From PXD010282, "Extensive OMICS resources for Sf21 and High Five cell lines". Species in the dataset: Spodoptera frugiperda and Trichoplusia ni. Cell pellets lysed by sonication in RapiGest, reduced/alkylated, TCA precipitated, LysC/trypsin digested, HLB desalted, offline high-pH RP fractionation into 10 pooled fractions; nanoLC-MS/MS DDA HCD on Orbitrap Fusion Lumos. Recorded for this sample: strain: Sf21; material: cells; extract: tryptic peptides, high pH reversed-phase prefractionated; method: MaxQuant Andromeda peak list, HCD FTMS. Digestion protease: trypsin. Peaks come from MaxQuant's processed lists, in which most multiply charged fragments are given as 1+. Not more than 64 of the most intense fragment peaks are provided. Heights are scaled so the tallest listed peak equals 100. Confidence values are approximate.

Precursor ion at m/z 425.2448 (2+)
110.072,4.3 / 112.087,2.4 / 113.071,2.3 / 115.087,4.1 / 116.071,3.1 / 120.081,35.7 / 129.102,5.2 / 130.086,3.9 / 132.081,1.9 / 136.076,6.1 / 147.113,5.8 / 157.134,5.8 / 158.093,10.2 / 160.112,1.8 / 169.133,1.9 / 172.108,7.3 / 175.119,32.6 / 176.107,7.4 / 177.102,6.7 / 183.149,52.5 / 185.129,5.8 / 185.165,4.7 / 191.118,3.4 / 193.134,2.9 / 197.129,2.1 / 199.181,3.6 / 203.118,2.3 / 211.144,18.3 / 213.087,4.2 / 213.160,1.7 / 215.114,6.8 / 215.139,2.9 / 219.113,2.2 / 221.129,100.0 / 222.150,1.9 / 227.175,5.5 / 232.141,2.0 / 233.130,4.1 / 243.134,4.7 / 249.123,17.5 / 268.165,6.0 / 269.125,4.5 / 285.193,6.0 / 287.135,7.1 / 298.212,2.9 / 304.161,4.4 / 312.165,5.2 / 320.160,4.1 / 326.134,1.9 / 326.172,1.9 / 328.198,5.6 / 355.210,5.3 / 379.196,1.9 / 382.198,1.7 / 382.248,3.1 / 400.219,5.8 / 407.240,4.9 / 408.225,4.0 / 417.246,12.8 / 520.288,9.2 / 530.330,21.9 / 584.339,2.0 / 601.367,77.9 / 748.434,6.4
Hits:
1) TFALLER 99%
Molecular formula: C39H64N10O11; Mass error: -0.7 ppm; Cleavages seen: 6 of 6; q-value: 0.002; Precursor neutral mass: 848.475 Da
Labelled peaks: 112.087 is immonium R-NH3; 120.081 is immonium F; 157.134 is internal-AL-CO; 158.093 is y1-NH3; 175.119 is y1; 185.129 is internal-AL; 191.118 is internal-FA-CO; 199.181 is internal-LL-CO; 215.139 is internal-LE-CO; 219.113 is internal-FA; 221.129 is a2; 227.175 is internal-LL; 243.134 is internal-LE; 249.123 is b2; 287.135 is y2-NH3; 298.212 is internal-ALL; 304.161 is y2; 320.160 is b3; 400.219 is y3-NH3; 417.246 is y3; 530.330 is y4; 584.339 is y5-NH3; 601.367 is y5; 748.434 is y6